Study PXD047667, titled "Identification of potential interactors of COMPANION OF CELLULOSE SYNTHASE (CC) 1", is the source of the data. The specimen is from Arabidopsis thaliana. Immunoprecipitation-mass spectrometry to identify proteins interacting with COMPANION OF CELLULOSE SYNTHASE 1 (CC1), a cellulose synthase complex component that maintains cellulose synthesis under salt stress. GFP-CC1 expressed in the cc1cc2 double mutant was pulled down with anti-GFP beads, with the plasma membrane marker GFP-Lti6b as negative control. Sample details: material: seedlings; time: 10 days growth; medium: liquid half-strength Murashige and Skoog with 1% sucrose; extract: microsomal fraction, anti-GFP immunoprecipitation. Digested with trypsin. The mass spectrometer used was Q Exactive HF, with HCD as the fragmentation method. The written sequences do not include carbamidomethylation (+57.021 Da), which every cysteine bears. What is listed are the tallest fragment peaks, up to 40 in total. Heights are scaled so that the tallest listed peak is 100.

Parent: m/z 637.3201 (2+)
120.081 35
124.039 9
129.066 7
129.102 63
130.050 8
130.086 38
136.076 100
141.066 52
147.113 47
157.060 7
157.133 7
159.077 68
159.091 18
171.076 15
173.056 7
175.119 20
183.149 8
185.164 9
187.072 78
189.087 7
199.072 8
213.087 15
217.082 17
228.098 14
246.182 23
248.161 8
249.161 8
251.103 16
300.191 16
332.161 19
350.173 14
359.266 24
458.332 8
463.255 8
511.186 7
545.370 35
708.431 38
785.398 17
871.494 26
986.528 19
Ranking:
1. GETDYYSVLVK (99%)
PTMs: none
Calculated monoisotopic mass: 1272.6238 Da
Error: +1.5 ppm
Explained intensity: 71%
Measured neutral mass: 1272.626 Da
Stretches of unproven order: G1-E2
Matched peaks: imm. Y at 136.076, b2 at 187.072, a2 at 159.077, y1-18 at 129.102, y1 at 147.113, y6 at 708.431, y1-17 at 130.086, y5 at 545.370, y7 at 871.494, y3 at 359.266, y2 at 246.182, int(YSV-18) at 332.161, y8 at 986.528, int(TD) at 217.082, int(YS) at 251.103, int(SVL) at 300.191, int(YSV) at 350.173, int(YSVL) at 463.255, y4 at 458.332, int(TD-18) at 199.072, int(TD-28) at 189.087